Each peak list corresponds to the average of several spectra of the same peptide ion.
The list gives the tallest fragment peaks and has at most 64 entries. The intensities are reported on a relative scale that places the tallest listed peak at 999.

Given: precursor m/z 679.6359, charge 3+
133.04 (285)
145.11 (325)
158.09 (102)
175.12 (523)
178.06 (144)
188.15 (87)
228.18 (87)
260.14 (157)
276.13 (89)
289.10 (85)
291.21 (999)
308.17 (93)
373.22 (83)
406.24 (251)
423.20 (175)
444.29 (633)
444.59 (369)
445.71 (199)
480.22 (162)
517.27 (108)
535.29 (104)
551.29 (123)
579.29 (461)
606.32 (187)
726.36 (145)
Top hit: (itraq4)-YN(deam)GVFQEC(cam)C(cam)QAEDK(itraq4), very high
PTMs: an iTRAQ 4-plex tag on the N-terminus, deamidation on N2, carbamidomethylation on C8, carbamidomethylation on C9 and an iTRAQ 4-plex tag on K14
Monoisotopic mass: 2035.8859 Da
Bonds covered: 9 of 13
Residues whose order the peaks leave open: Q6-Q10
Peaks accounted for:
C(cam) immonium 133.04
cleaved tag 145.11
internal-FQ 276.13
internal-C(cam)Q 289.10
y1 291.21
b1 308.17
y2 406.24
b2 423.20
b3 480.22
y3-H2O 517.27
y3 535.29
a4 551.29
b4 579.29
y4 606.32
b5 726.36

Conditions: The sample analysed here came from Arabidopsis thaliana. Fragmentation method: HCD.